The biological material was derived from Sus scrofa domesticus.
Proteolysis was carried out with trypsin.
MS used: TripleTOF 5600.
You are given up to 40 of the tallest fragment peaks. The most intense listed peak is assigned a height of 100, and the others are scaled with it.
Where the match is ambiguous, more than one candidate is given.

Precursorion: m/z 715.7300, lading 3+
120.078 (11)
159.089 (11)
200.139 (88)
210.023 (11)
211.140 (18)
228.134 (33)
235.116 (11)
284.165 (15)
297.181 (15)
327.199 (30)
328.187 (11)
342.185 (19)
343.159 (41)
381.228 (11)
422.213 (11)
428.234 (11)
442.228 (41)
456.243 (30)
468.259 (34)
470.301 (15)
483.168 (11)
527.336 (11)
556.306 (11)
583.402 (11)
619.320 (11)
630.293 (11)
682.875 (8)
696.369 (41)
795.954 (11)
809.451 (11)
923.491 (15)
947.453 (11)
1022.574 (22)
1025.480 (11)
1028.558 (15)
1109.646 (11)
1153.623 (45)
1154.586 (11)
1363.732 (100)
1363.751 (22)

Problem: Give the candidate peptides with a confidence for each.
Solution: NIVDLGGLPIMVNILDSPHK (99%)

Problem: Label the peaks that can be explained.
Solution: {"200.139": "a2", "228.134": "b2", "327.199": "b3", "328.187": "int(IVD)", "342.185": "int(PIM)", "343.159": "int(DLGG)", "381.228": "y3", "442.228": "b4", "456.243": "int(NILD)", "468.259": "y4", "696.369": "y6", "809.451": "y7", "923.491": "y8", "1022.574": "y9", "1153.623": "y10", "1363.732": "y12"}

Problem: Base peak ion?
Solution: m/z 1363.732 represents y12, namely the last 12 residues (PIMVNILDSPHK), charge 1+.